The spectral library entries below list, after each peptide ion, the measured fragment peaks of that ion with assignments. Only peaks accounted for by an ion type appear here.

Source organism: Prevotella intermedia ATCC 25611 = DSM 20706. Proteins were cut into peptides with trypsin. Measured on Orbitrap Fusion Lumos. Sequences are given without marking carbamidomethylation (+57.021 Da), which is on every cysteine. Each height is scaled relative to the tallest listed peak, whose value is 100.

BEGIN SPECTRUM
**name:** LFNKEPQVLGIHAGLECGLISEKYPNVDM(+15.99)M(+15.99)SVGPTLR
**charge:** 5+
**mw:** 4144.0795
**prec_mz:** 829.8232
#m/z, INTENSITY, annotation
120.08, 9, Imm-F
136.08, 7, Imm-Y
175.12, 12, y1
212.10, 7, int(PN)
226.12, 9, int(PQ)
233.16, 14, a2
243.14, 11, int(NK)
261.16, 10, b2
262.12, 5, int(FN)
263.07, 6, int(DM(+15.99))
288.20, 5, y2
375.20, 7, b3
426.20, 8, int(PNVD)
480.25, 5, y9-CH4SO++
486.30, 25, y4
503.30, 8, b4
508.24, 10, int(SEKY)
512.25, 6, y9++
543.32, 100, y5
614.33, 8, b5-H2O
632.34, 27, b5
642.39, 39, y6
729.42, 45, y7
809.46, 8, b15++
812.46, 10, y8-CH4SO
873.98, 10, b16++
876.46, 12, y8
899.81, 5, b24+++
946.47, 5, y17-CH4SO++
956.52, 7, b8
959.49, 6, y9-CH4SO
978.46, 10, y17++
982.51, 41, b18++
1030.53, 6, b19-NH3++
1035.01, 5, y18++
1039.05, 31, b19++
1041.54, 8, b28+++
1095.59, 8, b20++
1203.63, 5, b22++
END SPECTRUM
Conf.: 0.99

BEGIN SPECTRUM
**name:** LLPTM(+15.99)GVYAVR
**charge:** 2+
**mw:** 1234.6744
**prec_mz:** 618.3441
#m/z, INTENSITY, annotation
86.10, 29, Imm-L/I
136.08, 8, Imm-Y
171.11, 17, int(AV)
175.12, 16, y1
181.10, 4, int(PT-H2O)
199.11, 17, int(PT)
199.18, 36, a2
227.18, 9, b2
249.09, 2, int(TM(+15.99))
304.13, 2, int(M(+15.99)GV)
328.13, 7, int(PTM(+15.99)-H2O)
345.22, 5, y3
346.14, 4, int(PTM(+15.99))
374.21, 3, y7-CH4SO++
403.16, 2, int(PTM(+15.99)G)
406.21, 5, y7++
424.74, 3, y8-CH4SO++
456.73, 12, y8++
473.26, 25, y9-CH4SO++
496.26, 7, y9-H2O++
502.23, 3, int(PTM(+15.99)GV)
505.26, 100, y9++
508.29, 22, y4
561.80, 3, y10++
607.36, 5, y5
664.38, 42, y6
747.41, 25, y7-CH4SO
811.41, 33, y7
848.46, 18, y8-CH4SO
894.45, 2, y8-H2O
912.46, 24, y8
945.51, 43, y9-CH4SO
1009.51, 33, y9
END SPECTRUM
Conf.: 0.99

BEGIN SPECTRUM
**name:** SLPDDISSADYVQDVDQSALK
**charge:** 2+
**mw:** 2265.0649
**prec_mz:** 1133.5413
#m/z, INTENSITY, annotation
129.10, 8, y1-H2O
130.09, 5, y1-NH3
136.08, 6, Imm-Y
147.11, 9, y1
173.13, 13, a2
201.12, 9, b2
213.09, 16, int(PD)
216.10, 5, int(QS)
244.09, 5, int(QD)
260.20, 9, y2
326.17, 7, int(LPD)
328.11, 100, int(PDD)
331.23, 7, y3
343.16, 6, int(VQD)
395.19, 6, b4-H2O
413.20, 27, b4
418.27, 17, y4
441.20, 28, int(LPDD)
500.24, 5, a5
510.22, 13, b5-H2O
528.23, 11, b5
528.31, 5, y5-H2O
529.30, 9, y5-NH3
546.32, 26, y5
661.35, 44, y6
760.42, 24, y7
875.45, 19, y8
985.50, 6, y9-H2O
986.48, 13, y9-NH3
1003.51, 17, y9
1102.57, 17, y10
1265.64, 12, y11
1380.66, 14, y12
1451.70, 10, y13
1625.76, 14, y15
END SPECTRUM
Conf.: 0.99

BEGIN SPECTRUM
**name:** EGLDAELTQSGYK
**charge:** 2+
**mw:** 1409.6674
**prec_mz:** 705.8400
#m/z, INTENSITY, annotation
129.10, 31, y1-H2O
130.09, 14, y1-NH3
136.08, 23, Imm-Y
147.11, 24, y1
159.08, 15, a2
169.06, 26, b2-H2O
187.07, 71, b2
201.09, 16, int(AE)
201.12, 9, int(LD-CO)
229.12, 13, int(LD)
282.14, 39, b3-H2O
286.14, 11, int(GLD)
300.16, 19, b3
310.18, 12, y2
316.11, 18, int(DAE)
367.20, 24, y3
397.17, 75, b4-H2O
454.23, 58, y4
468.21, 27, b5-H2O
564.28, 9, y5-H2O
565.26, 20, y5-NH3
582.29, 28, y5
597.25, 12, b6-H2O
683.34, 100, y6
796.42, 93, y7
907.45, 12, y8-H2O
925.46, 73, y8
996.50, 54, y9
1111.53, 78, y10
END SPECTRUM
Conf.: 0.99

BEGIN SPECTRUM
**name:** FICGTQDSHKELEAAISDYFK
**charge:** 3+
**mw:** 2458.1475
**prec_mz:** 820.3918
#m/z, INTENSITY, annotation
110.07, 10, Imm-H
120.08, 75, Imm-F
129.10, 15, y1-H2O
130.09, 10, y1-NH3
133.04, 20, Imm-C(cam)
136.08, 20, Imm-Y
147.11, 23, y1
233.16, 100, a2
261.16, 22, b2
294.18, 22, y2
311.14, 5, int(YF)
319.11, 13, int(CGT)
421.19, 8, b3
457.25, 14, y3
659.30, 28, y5
772.39, 7, y6
843.42, 13, y7
914.46, 16, y8
991.48, 9, y17++
1019.99, 13, y18++
1020.49, 20, y18++ isotope
1043.50, 17, y9
1091.49, 12, y19-NH3++
1100.01, 26, y19++
1285.64, 8, y11
1286.63, 10, y11 isotope
1413.72, 10, y12
END SPECTRUM
Conf.: 0.99

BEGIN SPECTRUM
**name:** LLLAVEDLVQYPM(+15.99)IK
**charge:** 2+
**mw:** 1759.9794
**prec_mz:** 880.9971
#m/z, INTENSITY, annotation
129.10, 16, y1-H2O
147.11, 20, y1
199.18, 63, a2
227.18, 85, b2
284.20, 16, int(LAV)
298.21, 25, int(LLA)
340.26, 49, b3
397.28, 15, int(LLAV)
411.30, 31, b4
440.29, 57, y4-CH4SO
504.29, 100, y4
603.35, 19, y5-CH4SO
667.35, 29, y5
795.41, 24, y6
830.48, 15, y7-CH4SO
894.48, 13, y7
1058.58, 26, y9-CH4SO
1187.63, 24, y10-CH4SO
1251.63, 26, y10
END SPECTRUM
Conf.: 0.99